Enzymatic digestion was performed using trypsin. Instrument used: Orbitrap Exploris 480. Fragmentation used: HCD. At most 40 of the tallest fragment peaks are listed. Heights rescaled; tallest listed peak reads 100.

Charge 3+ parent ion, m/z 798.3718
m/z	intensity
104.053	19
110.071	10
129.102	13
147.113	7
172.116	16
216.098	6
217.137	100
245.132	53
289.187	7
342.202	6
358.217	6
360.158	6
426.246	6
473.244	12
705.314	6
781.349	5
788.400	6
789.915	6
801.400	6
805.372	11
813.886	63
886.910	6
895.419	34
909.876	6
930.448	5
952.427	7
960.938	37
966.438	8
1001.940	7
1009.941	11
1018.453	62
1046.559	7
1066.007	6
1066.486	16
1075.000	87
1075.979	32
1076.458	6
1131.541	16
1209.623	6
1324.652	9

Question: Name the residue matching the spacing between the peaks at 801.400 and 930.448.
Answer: Here the gap is 129.048, a match for glutamate (E) with its residue mass of 129.043.

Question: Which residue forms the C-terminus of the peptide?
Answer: K, that is, lysine.

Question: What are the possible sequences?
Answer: MLLDMYPQRDAEENFNHAAK
Chance of being right: 0.99

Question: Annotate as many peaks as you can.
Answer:
104.053,M immonium
110.071,H immonium
129.102,y(1)-H2O
147.113,y(1)
217.137,a(2)
245.132,b(2)
289.187,y(3)
342.202,internal LLD
358.217,b(3)
360.158,internal LDM
426.246,y(4)
473.244,b(4)
801.400,y(7)
805.372,y(14)-NH3^2+
813.886,y(14)^2+
886.910,y(15)-NH3^2+
895.419,y(15)^2+
930.448,y(8)
952.427,y(16)-NH3^2+
960.938,y(16)^2+
1009.941,y(17)-NH3^2+
1018.453,y(17)^2+
1066.486,y(18)-NH3^2+
1075.000,y(18)^2+
1131.541,y(19)^2+